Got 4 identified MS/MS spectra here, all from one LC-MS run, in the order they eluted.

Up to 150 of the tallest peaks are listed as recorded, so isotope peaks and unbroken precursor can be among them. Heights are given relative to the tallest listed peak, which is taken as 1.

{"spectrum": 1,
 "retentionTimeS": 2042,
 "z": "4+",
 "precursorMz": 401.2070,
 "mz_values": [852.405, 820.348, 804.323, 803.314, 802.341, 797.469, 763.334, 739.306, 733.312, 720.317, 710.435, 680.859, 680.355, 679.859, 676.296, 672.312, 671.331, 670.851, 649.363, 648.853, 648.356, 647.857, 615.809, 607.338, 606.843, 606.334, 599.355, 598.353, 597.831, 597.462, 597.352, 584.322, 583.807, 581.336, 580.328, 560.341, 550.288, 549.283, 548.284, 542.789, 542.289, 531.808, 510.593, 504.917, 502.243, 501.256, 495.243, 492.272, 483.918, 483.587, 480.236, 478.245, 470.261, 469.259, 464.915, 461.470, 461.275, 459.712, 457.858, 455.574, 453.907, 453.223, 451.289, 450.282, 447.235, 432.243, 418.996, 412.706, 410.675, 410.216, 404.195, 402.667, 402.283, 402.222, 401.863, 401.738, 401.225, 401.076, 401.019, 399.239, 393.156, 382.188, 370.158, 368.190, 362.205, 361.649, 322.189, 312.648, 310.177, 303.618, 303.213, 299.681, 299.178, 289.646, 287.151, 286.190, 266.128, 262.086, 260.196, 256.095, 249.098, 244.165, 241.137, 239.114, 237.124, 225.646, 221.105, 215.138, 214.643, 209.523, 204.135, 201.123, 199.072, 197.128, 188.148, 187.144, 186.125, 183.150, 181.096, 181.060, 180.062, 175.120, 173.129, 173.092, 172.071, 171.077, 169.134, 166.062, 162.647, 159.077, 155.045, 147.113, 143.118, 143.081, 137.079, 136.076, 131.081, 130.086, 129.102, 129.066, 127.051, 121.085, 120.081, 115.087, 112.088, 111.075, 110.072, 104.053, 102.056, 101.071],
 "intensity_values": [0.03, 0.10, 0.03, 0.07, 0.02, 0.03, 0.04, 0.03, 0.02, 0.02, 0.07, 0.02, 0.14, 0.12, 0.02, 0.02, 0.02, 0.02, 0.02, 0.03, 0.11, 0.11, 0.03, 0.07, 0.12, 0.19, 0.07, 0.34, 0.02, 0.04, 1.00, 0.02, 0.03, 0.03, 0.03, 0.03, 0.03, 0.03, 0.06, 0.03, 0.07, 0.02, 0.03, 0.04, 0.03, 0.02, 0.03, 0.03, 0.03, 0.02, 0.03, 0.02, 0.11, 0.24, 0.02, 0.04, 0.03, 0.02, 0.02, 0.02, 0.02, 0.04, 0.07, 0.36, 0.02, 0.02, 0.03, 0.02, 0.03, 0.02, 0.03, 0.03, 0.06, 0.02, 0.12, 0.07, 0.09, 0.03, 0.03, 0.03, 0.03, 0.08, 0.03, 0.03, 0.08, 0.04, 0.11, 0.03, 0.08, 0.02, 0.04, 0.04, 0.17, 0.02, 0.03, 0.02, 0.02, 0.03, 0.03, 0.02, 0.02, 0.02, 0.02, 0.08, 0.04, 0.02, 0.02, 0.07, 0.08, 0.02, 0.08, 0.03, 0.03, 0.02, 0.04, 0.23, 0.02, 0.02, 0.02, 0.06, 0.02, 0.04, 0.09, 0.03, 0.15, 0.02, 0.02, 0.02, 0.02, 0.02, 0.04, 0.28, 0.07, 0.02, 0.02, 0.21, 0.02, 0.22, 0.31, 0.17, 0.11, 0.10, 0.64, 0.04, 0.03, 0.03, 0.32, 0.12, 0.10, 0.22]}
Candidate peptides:
- AGNM(+15.99)SRGNSLFFRK picked at isotope +1 (99%)
Stretches of unproven order: S5-N8
Fragment matches: 597.35: y4+ | 120.08: imm. F | 450.28: y3+ | 598.35: y4+ isotope | 129.10: y1-H2O+ | 147.11: y1+ | 101.07: a2+ | 130.09: y1-NH3+ | 606.33: y10++ | 129.07: b2+ | 299.18: y4++ | 172.07: int(GN) | 680.36: y11++ isotope | 104.05: imm. M | 679.86: y11++ | 647.86: y11-CH4SO++ | 648.36: y11-CH4SO++ isotope | 121.09: imm. F isotope | 173.13: int(SL-CO) | 451.29: y3+ isotope | 710.44: y5+ | 599.36: y4+ 2nd isotope | 299.68: y4++ isotope | 303.21: y2+ | 112.09: imm. R-NH3 | 580.33: y4-NH3+ | 510.59: y13+++ | 201.12: int(SL) | 648.85: y11-CH4SO++ 2nd isotope | 399.24: y6++ | 581.34: y4-NH3+ isotope | 797.47: y6+ | 262.09: int(NM(+15.99)) | 597.83: y10-NH3++ | 680.86: y11++ 2nd isotope | 225.65: y3++ | 670.85: y11-H2O++ | 286.19: y2-NH3+

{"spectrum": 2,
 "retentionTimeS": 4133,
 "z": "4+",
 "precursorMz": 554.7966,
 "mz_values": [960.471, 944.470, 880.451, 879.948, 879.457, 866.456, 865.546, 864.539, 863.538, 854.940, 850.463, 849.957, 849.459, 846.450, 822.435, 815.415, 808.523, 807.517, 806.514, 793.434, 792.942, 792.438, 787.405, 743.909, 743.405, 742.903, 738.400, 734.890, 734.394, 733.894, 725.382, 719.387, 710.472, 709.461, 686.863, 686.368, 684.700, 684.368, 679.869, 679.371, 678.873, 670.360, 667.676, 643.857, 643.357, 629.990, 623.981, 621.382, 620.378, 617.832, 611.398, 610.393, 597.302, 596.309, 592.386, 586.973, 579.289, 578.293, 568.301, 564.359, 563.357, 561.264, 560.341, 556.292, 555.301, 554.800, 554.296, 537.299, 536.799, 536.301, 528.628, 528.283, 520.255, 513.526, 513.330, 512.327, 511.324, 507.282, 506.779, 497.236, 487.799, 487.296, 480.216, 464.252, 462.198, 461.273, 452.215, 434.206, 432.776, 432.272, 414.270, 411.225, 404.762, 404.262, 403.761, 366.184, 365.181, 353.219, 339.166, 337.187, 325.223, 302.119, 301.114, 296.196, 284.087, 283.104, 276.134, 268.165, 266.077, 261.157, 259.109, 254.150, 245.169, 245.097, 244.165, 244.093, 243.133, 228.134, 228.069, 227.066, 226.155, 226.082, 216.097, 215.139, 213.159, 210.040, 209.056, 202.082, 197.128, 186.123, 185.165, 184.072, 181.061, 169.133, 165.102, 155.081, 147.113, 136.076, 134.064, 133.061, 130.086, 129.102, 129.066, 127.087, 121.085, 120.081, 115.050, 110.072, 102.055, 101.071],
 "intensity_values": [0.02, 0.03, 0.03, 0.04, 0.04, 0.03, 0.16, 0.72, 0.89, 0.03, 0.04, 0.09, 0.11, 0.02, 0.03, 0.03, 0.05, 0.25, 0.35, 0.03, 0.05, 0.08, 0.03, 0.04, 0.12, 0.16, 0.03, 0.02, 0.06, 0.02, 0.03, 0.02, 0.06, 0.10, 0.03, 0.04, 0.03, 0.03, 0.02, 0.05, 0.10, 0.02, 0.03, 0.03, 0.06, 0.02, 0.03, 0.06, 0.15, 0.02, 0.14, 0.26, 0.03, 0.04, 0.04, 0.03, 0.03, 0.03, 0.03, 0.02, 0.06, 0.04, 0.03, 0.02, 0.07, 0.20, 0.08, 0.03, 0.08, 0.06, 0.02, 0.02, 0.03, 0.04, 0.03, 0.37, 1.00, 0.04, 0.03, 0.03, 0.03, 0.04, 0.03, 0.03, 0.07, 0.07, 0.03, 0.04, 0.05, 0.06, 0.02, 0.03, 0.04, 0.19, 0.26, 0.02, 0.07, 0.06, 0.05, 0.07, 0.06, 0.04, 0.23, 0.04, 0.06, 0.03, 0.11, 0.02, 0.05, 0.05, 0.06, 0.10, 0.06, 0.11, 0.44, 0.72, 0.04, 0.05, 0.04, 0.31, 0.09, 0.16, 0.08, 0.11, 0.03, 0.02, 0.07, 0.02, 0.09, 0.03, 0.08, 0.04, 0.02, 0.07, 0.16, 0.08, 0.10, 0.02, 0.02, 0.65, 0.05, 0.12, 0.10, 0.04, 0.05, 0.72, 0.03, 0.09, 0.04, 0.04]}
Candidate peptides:
- FQELNVQAPRSFTHVSINK picked at isotope +1 (98%)
Stretches of unproven order: F1-Q2, E3-L4, P9-H14, S16-I17
Fragment matches: 120.08: imm. F | 742.90: y13++ | 129.10: y1-H2O+ | 743.41: y13++ isotope | 849.46: y15++ | 276.13: b2+ | 678.87: y12++ | 147.11: y1+ | 849.96: y15++ isotope | 110.07: imm. H | 792.44: y14++ | 461.27: y4+ | 643.36: y11++ | 734.39: y13-NH3++ | 259.11: b2-NH3+ | 679.37: y12++ isotope | 130.09: y1-NH3+ | 792.94: y14++ isotope | 121.09: imm. F isotope | 261.16: y2+ | 850.46: y15++ 2nd isotope | 102.06: imm. E | 743.91: y13++ 2nd isotope | 101.07: imm. Q | 560.34: y5+ | 643.86: y11++ isotope | 528.63: y14+++ | 670.36: y12-NH3++ | 734.89: y13-NH3++ isotope | 679.87: y12++ 2nd isotope | 733.89: y13-H2O++

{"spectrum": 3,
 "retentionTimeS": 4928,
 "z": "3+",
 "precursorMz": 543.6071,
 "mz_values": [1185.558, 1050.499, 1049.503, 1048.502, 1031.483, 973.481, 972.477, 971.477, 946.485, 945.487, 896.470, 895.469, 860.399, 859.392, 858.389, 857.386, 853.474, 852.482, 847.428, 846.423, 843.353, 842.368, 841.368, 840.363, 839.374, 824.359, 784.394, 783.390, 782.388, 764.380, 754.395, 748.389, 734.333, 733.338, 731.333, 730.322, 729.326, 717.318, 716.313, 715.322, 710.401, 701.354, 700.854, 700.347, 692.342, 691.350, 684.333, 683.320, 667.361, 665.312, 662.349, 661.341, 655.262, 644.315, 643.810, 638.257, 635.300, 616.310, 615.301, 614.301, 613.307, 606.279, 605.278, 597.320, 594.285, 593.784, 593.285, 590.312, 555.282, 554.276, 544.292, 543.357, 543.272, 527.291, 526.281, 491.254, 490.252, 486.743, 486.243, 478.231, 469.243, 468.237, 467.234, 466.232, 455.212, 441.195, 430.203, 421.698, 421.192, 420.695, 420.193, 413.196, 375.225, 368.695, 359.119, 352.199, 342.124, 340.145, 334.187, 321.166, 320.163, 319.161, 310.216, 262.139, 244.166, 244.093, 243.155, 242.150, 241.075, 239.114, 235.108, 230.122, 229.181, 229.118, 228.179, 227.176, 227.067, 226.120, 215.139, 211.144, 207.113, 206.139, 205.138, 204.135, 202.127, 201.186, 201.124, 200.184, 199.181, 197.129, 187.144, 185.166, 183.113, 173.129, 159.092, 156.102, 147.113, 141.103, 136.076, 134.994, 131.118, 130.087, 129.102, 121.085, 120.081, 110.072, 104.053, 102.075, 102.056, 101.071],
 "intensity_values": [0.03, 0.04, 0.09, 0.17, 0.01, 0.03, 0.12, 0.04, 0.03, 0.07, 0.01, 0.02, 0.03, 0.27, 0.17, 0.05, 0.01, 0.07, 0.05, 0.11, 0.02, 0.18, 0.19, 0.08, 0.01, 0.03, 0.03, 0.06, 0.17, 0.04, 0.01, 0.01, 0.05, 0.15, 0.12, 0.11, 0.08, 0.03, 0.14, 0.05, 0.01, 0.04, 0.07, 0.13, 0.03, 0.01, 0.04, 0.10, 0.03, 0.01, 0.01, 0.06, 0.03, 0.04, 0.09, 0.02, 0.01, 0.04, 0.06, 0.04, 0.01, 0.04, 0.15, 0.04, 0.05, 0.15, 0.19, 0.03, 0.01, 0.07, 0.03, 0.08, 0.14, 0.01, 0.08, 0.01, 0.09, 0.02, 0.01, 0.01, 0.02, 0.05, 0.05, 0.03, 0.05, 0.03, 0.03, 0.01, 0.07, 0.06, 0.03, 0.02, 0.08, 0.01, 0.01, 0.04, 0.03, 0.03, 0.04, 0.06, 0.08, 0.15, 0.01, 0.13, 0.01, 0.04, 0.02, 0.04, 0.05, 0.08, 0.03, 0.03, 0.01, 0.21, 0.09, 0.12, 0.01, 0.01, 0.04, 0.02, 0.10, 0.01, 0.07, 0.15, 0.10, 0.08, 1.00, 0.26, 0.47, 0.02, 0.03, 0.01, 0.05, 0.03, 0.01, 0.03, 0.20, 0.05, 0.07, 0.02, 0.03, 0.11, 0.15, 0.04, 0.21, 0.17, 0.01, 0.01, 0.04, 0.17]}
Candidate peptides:
- DLLTHCVIQDDLDK picked at isotope +1 (99%)
Stretches of unproven order: D1-L2
Fragment matches: 201.12: a2+ | 199.18: int(LL-CO) | 229.12: b2+ | 147.11: y1+ | 593.29: y10++ | 1048.50: y9+ | 101.07: imm. Q | 110.07: imm. H | 782.39: b7+ | 733.34: y6+ | 593.78: y10++ isotope | 605.28: y5+ | 129.10: y1-H2O+ | 543.27: parent+++ | 716.31: y6-NH3+ | 700.35: y12++ | 262.14: y2+ | 227.18: int(LL) | 130.09: y1-NH3+ | 846.42: y7+ | 202.13: a2+ isotope | 683.32: b6+ | 1049.50: y9+ isotope | 490.25: y4+ | 643.81: y11++ | 375.23: y3+ | 239.11: int(TH) | 945.49: y8+ | 700.85: y12++ isotope | 783.39: b7+ isotope | 715.32: y6-H2O+ | 241.08: int(HC) | 455.21: int(LTHC) | 467.23: y12+++ | 847.43: y7+ isotope | 594.29: y10++ 2nd isotope | 352.20: int(LTH) | 606.28: y5+ isotope | 215.14: int(LT) | 644.32: y11++ isotope | 242.15: int(IQ) | 244.09: int(QD) | 701.35: y12++ 2nd isotope | 764.38: b7-H2O+ | 1050.50: y9+ 2nd isotope | 334.19: int(LTH-H2O) | 717.32: y6-NH3+ isotope | 342.12: int(THC) | 946.49: y8+ isotope | 340.15: int(HCV) | 230.12: b2+ isotope | 1185.56: y10+ | 187.14: int(LT-CO) | 784.39: b7+ 2nd isotope | 441.20: int(THCV) | 895.47: b8+ | 243.16: int(IQ) isotope | 197.13: int(LT-H2O) | 359.12: int(QDD) | 665.31: b6-H2O+ | 691.35: y12-H2O++ | 102.08: imm. Q isotope | 1031.48: y9-NH3+ | 635.30: y11-NH3++ | 896.47: b8+ isotope | 754.40: a7+ | 491.25: y4+ isotope

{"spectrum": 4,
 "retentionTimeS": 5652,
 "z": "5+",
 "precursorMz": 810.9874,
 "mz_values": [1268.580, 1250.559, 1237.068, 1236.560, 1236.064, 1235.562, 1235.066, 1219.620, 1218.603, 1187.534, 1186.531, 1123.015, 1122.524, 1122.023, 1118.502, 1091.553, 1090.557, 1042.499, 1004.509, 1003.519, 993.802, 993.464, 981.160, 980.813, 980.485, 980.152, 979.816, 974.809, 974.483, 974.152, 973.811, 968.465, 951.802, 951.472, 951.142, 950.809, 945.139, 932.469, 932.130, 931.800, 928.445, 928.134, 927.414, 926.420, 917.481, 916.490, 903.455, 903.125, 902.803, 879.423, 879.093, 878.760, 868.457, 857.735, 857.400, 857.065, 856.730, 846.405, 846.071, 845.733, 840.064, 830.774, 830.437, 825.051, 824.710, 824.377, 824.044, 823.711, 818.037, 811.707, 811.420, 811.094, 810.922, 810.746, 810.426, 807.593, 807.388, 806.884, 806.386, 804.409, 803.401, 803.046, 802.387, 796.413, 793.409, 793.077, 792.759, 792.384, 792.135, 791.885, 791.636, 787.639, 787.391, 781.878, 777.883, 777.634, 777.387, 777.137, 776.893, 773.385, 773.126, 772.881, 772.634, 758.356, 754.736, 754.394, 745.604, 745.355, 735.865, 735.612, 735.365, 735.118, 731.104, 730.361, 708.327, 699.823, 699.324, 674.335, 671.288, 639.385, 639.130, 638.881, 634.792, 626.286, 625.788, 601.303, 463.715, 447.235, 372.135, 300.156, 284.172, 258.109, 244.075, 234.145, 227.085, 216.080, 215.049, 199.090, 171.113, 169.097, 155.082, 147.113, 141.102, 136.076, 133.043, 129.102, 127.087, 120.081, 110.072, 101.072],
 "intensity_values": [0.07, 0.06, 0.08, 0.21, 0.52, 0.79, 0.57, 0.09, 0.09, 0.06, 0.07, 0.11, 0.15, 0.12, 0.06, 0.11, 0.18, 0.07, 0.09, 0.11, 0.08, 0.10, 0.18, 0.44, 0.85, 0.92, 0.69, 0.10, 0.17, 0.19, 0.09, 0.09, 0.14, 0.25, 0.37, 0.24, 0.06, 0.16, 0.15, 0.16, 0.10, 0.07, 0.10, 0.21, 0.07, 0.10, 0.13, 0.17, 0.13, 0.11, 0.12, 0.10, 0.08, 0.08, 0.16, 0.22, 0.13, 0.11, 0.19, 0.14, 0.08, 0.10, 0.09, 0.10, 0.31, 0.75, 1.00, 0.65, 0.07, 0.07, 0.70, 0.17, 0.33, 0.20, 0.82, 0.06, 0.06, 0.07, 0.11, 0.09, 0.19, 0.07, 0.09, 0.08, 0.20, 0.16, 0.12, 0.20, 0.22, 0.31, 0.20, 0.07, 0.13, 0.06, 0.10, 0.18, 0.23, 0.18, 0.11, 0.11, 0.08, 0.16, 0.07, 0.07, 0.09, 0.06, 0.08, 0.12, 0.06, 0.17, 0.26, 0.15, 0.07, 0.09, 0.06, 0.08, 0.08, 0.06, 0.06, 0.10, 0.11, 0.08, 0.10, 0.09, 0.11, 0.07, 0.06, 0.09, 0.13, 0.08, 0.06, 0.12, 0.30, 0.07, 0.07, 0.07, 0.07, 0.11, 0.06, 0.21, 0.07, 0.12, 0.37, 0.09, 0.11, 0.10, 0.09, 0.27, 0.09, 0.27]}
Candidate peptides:
- GPQLFHMDPSGTFVQCDARAIGSASEGAQSSLQEVYHK picked at isotope +2 (90%)
Stretches of unproven order: G1-P2, Q3-D8, P9-T12, C16-D17, A18-A24, S25-A28, Q33-V35
Fragment matches: 1235.56: b24-H2O++ isotope | 1235.07: b24-H2O++ | 1236.06: b24-H2O++ 2nd isotope | 120.08: imm. F | 101.07: imm. Q | 926.42: b8+ | 1236.56: b24-H2O++ 3rd isotope | 803.40: y6+ | 846.07: y24+++ isotope | 1090.56: y9+ | 772.88: y14-H2O++ | 845.73: y24+++ | 147.11: y1+ | 258.11: int(EGA) | 879.09: y25+++ isotope | 1091.55: y9+ isotope | 879.42: y25+++ 2nd isotope | 625.79: b12-H2O++ | 846.41: y24+++ 2nd isotope | 773.39: y14-H2O++ isotope | 1003.52: y8+ | 916.49: y7+ | 634.79: b12++ | 129.10: y1-H2O+ | 878.76: y25+++ | 626.29: b12-H2O++ isotope | 447.24: y3+ | 1218.60: y10+ | 730.36: y21+++ | 136.08: imm. Y | 110.07: imm. H | 804.41: y6+ isotope | 127.09: a2+ | 699.32: b13-H2O++ | 699.82: b13-H2O++ isotope | 803.05: y23+++ | 1268.58: b12+ | 155.08: b2+ | 601.30: y10-NH3++ | 1250.56: b12-H2O+ | 463.72: b8++ | 284.17: y2+ | 708.33: b13++ | 781.88: y14++

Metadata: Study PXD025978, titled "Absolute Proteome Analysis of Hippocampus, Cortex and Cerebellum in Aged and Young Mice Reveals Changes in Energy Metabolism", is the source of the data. Organism: Mus musculus. Label-free total protein approach proteomics comparing young (1 month) and aged (22 month) mouse brains. Hippocampus, frontal cortex and cerebellum from five animals per age group were analysed to assess age-related changes in energy metabolism and neurotransmission proteins. Experimental condition: strain: C57BL/10J; extract: SDS lysate, MED FASP LysC and trypsin digest. The peptides come from proteins digested with trypsin. Instrument used: Q Exactive HF. Fragmentation used: HCD.